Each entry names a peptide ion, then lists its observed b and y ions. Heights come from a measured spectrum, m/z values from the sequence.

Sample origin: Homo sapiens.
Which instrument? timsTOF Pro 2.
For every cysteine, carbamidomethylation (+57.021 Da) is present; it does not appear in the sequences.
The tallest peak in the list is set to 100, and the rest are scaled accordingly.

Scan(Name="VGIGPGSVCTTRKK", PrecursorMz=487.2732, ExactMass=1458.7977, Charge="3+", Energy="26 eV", peak_list=[(431.31,19,"y3+"),(518.78,45,"y9++"),(567.31,47,"y10++"),(568.31,24,"b7+"),(595.82,89,"y11++"),(633.40,24,"y5+"),(652.36,25,"y12++"),(680.87,100,"y13++"),(793.43,29,"y6+"),(892.50,18,"y7+"),(1190.63,25,"y11+")])

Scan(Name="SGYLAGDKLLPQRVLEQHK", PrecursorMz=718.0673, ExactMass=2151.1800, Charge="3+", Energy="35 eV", peak_list=[(308.12,55,"b3+"),(412.23,49,"y3+"),(421.21,46,"b4+"),(492.25,26,"b5+"),(549.27,28,"b6+"),(567.82,69,"y9++"),(624.36,78,"y10++"),(680.91,30,"y11++"),(744.95,80,"y12++"),(753.43,69,"y6+"),(792.39,35,"b8+"),(802.47,75,"y13++"),(806.46,64,"b15++"),(830.98,100,"y14++"),(866.50,83,"y15++"),(870.99,45,"b16++"),(905.47,33,"b9+"),(923.04,69,"y16++"),(935.02,46,"b17++"),(1003.54,80,"b18++"),(1018.56,25,"b10+"),(1134.64,33,"y9+")])

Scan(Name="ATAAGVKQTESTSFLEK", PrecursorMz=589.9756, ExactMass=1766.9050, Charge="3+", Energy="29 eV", peak_list=[(276.16,41,"y2+"),(315.17,21,"b4+"),(372.19,26,"b5+"),(414.73,56,"b9++"),(471.26,29,"b6+"),(479.25,31,"b10++"),(585.29,9,"y10++"),(599.35,19,"b7+"),(623.34,27,"y5+"),(649.34,35,"y11++"),(690.34,10,"b14++"),(698.87,34,"y12++"),(724.39,28,"y6+"),(727.38,41,"y13++"),(727.41,6,"b8+"),(762.90,24,"y14++"),(798.42,100,"y15++"),(811.41,16,"b16++"),(811.42,56,"y7+"),(828.46,13,"b9+"),(848.94,14,"y16++"),(940.46,31,"y8+"),(957.50,14,"b10+"),(1041.51,30,"y9+"),(1044.53,21,"b11+"),(1169.57,27,"y10+"),(1379.68,18,"b14+")])

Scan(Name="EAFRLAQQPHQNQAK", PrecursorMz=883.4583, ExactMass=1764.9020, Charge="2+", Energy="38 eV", peak_list=[(588.31,100,"y5+"),(688.38,61,"b6+"),(725.37,44,"y6+"),(822.42,64,"y7+"),(944.49,71,"b8+"),(1306.67,38,"b11+")])